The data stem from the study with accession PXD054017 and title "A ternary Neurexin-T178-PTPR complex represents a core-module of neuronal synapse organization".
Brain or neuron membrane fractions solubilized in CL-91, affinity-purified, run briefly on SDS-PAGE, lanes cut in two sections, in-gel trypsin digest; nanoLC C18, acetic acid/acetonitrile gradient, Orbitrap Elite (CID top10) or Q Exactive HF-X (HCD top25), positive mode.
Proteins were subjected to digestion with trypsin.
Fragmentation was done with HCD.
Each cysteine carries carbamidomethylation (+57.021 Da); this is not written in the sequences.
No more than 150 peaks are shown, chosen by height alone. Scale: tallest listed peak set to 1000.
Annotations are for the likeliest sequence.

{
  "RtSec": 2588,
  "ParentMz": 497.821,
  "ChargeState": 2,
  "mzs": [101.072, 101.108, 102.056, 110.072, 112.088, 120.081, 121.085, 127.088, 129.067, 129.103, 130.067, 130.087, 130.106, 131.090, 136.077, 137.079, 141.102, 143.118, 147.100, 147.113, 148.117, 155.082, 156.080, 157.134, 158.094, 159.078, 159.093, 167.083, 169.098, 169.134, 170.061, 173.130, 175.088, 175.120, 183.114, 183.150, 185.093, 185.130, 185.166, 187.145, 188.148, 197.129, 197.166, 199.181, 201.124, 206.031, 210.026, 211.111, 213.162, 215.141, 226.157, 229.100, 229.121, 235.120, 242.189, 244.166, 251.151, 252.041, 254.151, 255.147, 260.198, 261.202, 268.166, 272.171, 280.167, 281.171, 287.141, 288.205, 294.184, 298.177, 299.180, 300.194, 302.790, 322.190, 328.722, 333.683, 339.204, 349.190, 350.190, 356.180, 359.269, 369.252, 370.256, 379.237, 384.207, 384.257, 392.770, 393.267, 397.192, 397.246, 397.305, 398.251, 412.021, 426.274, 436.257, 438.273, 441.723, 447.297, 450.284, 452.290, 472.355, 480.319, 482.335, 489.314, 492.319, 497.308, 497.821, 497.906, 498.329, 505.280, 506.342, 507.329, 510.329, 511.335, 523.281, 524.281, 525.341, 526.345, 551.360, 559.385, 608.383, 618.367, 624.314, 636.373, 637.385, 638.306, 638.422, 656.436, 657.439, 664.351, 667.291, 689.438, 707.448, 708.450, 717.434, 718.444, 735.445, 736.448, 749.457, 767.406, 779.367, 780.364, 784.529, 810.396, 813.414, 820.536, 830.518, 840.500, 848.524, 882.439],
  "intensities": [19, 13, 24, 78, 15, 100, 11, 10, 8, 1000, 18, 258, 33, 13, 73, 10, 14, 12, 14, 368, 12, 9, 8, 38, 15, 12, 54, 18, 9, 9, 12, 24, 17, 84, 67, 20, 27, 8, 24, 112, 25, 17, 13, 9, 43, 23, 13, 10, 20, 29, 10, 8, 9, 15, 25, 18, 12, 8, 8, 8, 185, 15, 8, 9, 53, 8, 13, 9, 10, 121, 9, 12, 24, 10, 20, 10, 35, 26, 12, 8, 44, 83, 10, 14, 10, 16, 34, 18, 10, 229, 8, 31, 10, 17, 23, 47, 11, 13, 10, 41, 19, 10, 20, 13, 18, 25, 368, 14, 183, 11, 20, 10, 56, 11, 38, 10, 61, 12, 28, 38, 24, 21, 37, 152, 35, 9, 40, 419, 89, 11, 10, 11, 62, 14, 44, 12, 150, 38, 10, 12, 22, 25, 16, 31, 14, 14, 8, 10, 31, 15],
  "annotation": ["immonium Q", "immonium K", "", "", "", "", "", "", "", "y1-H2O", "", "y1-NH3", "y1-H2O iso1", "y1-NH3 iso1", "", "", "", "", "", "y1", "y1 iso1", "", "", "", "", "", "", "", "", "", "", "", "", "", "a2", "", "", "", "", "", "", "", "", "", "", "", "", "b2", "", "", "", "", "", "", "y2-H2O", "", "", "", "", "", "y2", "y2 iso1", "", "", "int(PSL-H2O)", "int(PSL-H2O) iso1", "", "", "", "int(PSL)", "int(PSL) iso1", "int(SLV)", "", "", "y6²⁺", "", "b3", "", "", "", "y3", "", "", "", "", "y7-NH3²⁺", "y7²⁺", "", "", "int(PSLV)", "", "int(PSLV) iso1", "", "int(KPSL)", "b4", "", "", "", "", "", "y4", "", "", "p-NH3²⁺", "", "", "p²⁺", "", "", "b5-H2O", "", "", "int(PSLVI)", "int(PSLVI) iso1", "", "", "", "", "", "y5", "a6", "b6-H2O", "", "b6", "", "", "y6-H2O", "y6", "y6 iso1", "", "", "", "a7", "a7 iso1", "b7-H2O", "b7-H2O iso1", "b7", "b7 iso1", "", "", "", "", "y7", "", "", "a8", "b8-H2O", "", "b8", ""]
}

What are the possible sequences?
* (pyro)-QVKPSLVIK - high, 99%